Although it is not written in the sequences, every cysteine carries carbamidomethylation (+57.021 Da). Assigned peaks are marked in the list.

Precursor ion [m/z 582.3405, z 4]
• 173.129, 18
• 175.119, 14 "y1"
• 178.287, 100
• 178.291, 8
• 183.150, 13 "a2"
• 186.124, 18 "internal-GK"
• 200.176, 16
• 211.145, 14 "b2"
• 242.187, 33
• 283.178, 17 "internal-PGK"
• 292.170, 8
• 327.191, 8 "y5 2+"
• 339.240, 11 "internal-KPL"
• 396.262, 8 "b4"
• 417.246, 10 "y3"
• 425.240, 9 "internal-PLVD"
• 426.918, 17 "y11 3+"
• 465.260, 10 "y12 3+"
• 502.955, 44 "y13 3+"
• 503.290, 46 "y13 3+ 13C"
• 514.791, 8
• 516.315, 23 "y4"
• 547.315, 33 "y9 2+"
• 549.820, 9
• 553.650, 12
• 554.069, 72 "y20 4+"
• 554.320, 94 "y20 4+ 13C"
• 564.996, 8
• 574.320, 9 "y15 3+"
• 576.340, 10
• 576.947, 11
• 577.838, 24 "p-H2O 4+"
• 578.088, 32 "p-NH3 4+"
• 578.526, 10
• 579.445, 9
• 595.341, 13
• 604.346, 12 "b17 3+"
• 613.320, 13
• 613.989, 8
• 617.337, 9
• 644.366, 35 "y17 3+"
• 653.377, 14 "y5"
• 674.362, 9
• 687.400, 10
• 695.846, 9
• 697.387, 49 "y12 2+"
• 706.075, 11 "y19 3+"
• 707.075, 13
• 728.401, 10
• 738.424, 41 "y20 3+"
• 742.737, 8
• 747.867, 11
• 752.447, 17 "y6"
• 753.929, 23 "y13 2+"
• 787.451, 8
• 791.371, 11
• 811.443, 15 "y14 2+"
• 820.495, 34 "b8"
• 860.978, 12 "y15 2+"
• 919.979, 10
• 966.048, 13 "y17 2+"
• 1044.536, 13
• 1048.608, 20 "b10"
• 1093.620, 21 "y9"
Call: LPGKPLVDIN[+0.9840]GKPMIVHVLER
Est. probability: 0.98
Modified residues: deamidation on N10; Molecular formula: C106H180N28O28S; Mass error: +3.7 ppm; Share of listed intensity explained: 67%; Bond coverage: 14 of 20; Organism: Escherichia coli

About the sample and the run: The origin of the sample is Escherichia coli. The peptides come from proteins digested with trypsin. Instrument: Orbitrap Fusion Lumos; fragmentation: HCD.